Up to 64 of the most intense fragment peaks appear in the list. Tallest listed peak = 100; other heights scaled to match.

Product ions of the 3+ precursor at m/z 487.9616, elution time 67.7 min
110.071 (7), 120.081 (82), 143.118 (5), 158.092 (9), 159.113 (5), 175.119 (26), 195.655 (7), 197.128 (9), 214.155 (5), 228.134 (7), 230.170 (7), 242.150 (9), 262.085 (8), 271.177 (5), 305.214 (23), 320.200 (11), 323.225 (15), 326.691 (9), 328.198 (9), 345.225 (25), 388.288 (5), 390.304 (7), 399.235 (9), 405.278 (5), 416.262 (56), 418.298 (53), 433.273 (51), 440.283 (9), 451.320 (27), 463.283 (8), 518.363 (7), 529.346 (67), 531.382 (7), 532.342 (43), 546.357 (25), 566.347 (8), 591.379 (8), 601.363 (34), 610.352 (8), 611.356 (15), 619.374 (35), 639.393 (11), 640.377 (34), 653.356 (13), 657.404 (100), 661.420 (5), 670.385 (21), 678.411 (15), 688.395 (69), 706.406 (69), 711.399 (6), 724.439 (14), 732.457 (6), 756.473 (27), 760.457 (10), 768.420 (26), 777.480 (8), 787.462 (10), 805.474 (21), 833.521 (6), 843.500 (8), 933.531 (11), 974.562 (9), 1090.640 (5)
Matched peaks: 175.119 is y1, 345.225 is y3, 416.262 is y4, 529.346 is y5, 657.404 is y6, 756.473 is y7, 843.500 is y8, 418.298 is b1, 532.342 is b2, 619.374 is b3, 706.406 is b4, 805.474 is b5, 933.531 is b6, 158.092 is y1-NH3, 271.177 is y2-NH3, 328.198 is y3-NH3, 399.235 is y4-NH3, 640.377 is y6-NH3, 601.363 is b3-H2O, 688.395 is b4-H2O, 787.462 is b5-H2O, 390.304 is a1, 591.379 is a3, 678.411 is a4, 777.480 is a5, 214.155 is int(QL-CO), 228.134 is int(VQ), 242.150 is int(QL), 305.214 is whole tag
Putative IDs:
  (tmtpro)-LNSSVQLAGLR, very high
Elemental formula: C57[13C]7H113N17[15N]2O19 | Precursor error: -0.4 ppm | Matched intensity: 63% | Bonds covered: 9 of 10 | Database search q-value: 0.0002 | From protein: Armadillo repeat-containing X-linked protein 3 (Armcx3, Q5XID7) | Species: Rattus norvegicus

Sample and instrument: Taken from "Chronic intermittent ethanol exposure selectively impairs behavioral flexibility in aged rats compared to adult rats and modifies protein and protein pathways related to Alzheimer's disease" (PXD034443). The specimen is from Rattus norvegicus. Experimental condition: material: hippocampus; time: young adult (8 weeks old at start); tmt mix: ethanol gavage and water gavage rats; fraction: 11. Protease used: trypsin. The data come from Q Exactive HF.